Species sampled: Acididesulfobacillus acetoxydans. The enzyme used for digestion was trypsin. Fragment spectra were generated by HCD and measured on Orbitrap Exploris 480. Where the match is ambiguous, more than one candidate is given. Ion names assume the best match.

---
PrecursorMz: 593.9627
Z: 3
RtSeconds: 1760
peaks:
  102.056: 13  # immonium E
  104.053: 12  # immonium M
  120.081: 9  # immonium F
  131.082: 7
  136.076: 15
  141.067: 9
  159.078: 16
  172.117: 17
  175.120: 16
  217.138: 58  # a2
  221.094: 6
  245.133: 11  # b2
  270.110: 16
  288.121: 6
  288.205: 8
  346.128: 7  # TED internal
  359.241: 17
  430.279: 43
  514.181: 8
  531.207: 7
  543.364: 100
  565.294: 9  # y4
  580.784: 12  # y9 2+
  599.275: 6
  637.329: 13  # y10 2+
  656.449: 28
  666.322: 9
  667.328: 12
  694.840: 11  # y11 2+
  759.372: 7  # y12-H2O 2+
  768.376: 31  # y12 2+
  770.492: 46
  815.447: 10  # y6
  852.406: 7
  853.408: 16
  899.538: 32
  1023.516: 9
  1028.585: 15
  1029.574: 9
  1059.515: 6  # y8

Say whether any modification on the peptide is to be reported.
The answer is no.

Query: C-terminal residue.
K = lysine.

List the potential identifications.
MIFDLTEDHIMMRK [firm, 99%]
Probable second peptide in the scan: ASEENILAALR, 2+, precursor 593.83. Ions: b2 (159.078), y1 (175.120), b3 (288.121), y2 (288.205), y3 (359.241), y4 (430.279), b5 (531.207), y5 (543.364), y6 (656.449), y7 (770.492), y8 (899.538), y9 (1028.585)